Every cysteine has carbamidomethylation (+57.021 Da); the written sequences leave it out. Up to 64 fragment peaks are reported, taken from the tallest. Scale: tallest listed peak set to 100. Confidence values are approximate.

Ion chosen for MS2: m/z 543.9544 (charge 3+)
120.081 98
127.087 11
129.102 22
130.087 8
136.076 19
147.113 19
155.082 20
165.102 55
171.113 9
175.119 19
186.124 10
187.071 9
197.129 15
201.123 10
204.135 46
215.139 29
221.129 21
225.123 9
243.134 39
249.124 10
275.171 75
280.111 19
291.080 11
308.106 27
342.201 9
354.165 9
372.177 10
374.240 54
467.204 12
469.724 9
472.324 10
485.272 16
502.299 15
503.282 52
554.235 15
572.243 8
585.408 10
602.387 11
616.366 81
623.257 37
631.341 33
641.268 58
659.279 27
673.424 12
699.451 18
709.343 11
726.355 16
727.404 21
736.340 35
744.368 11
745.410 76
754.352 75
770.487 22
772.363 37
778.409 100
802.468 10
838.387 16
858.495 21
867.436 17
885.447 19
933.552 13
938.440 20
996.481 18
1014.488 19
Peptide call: EAFHSSILELEVAGK [0.99]
Chemical formula: C73H116N18O24
Monoisotopic mass: 1628.8410 Da
Matched intensity: 62%
Bond coverage: 10 of 14
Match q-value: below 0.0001
Protein's organism: Cupriavidus necator
Residues the ladder does not order: E1-S5
Assigned peaks: 120.081 F immonium | 616.366 y6+ | 745.410 y7+ | 275.171 y3+ | 754.352 b7-H2O+ | 641.268 b6-H2O+ | 374.240 y4+ | 503.282 y5+ | 204.135 y2+ | 243.134 int LE | 772.363 b7+ | 215.139 int LE-CO | 659.279 b6+ | 129.102 y1-H2O+ | 858.495 y8+ | 727.404 y7-H2O+ | 1014.488 b9+ | 885.447 b8+ | 147.113 y1+ | 996.481 b9-H2O+ | 867.436 b8-H2O+ | 485.272 y5-H2O+ | 554.235 b5-H2O+ | 467.204 b4-H2O+ | 744.368 a7+ | 186.124 y2-H2O+ | 372.177 int ELE | 201.123 int SI | 354.165 int ELE-H2O | 342.201 int LEV | 225.123 int LE-H2O | 171.113 int VA | 572.243 b5+ | 130.087 y1-NH3+

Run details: Sample from Cupriavidus necator H16. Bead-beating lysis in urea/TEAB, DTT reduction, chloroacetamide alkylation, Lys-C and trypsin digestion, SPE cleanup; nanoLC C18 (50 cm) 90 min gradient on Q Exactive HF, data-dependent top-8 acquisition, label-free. Sample conditions: strain: H16 (DSM 428); genome: GCA_000009285.2; material: whole cells; setting: chemostat steady state; medium: minimal medium, ammonium limitation (fructose carbon source); dilution rate: 0.20 per hour. Proteolytic enzyme: trypsin. Spectra were acquired by HCD fragmentation; the instrument was Q Exactive HF.